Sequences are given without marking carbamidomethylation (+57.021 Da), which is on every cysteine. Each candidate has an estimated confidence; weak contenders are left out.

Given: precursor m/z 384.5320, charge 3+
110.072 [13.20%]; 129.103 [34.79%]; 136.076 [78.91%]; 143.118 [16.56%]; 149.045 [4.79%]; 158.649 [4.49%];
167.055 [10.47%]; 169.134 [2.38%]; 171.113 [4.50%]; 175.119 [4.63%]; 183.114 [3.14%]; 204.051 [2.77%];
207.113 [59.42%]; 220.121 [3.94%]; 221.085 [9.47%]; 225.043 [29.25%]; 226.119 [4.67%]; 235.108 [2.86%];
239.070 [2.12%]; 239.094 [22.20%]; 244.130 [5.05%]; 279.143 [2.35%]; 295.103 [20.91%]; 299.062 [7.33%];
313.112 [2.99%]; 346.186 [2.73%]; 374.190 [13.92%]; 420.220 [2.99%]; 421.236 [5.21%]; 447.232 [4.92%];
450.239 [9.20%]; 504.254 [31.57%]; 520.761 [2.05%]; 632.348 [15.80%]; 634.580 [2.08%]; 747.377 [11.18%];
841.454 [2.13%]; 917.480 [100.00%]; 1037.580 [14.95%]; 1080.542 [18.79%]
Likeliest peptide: AYGLDKGTGNR [99%]
Chemical formula: C48H78N16O17; Precursor error: +0.9 ppm; Intensity explained: 64%; Taxon: Escherichia coli; Measured neutral mass: 1150.574 Da; Specificity: one end was not made by the enzyme; Order not shown by the fragments: G3-L4, G9-N10
Fragment annotation:
* 136.076 = Imm-Y
* 143.118 = internal GL-CO
* 171.113 = internal GL
* 175.119 = y1
* 207.113 = a2
* 235.108 = b2
* 244.130 = internal DK
* 346.186 = y3
* 374.190 = y7++
* 447.232 = y4
* 450.239 = y9-H2O++
* 504.254 = y5
* 632.348 = y6
* 747.377 = y7
* 917.480 = y9
* 1080.542 = y10

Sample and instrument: The sample was obtained from Escherichia coli. Digestion of the proteins employed trypsin. Instrument used: Q Exactive Plus. Processing: isotope clusters collapsed and converted to charge 1; other peaks left as measured.